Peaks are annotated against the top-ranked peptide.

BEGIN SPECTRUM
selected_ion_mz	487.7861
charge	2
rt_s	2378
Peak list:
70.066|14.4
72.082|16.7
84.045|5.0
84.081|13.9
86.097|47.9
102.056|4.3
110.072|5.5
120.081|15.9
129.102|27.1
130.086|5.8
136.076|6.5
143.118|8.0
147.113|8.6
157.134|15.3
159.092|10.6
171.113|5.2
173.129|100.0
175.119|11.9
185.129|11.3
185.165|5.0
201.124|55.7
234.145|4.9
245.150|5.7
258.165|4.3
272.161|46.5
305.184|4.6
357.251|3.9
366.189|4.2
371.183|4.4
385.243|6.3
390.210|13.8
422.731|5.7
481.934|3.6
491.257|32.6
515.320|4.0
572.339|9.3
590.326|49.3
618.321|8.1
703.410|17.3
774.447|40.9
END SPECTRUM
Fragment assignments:
175.119 y1
390.210 y4
491.257 y5
590.326 y6
703.410 y7
774.447 y8
201.124 b2
272.161 b3
385.243 b4
173.129 a2
357.251 a4
157.134 int. IA-CO
185.129 int. IA
72.082 V immonium
86.097 L/I immonium
Proposed peptide: SIAIVTGASR, very high
Modifications: none
Elemental formula: C41H75N13O14
Theoretical neutral mass: 973.5556 Da
Mass error: +2.1 ppm
Matched intensity: 71%
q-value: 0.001
Protein's organism: Ectocarpus siliculosus

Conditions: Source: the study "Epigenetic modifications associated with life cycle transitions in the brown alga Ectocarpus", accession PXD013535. Derived from Ectocarpus siliculosus. The sample: strain: Ec32; material: histones from isolated nuclei; extract: acid-extracted histones, SDS-PAGE gel band, protease digest. Proteins were proteolysed with trypsin. The mass spectrometer used was Q Exactive HF-X, with HCD as the fragmentation method.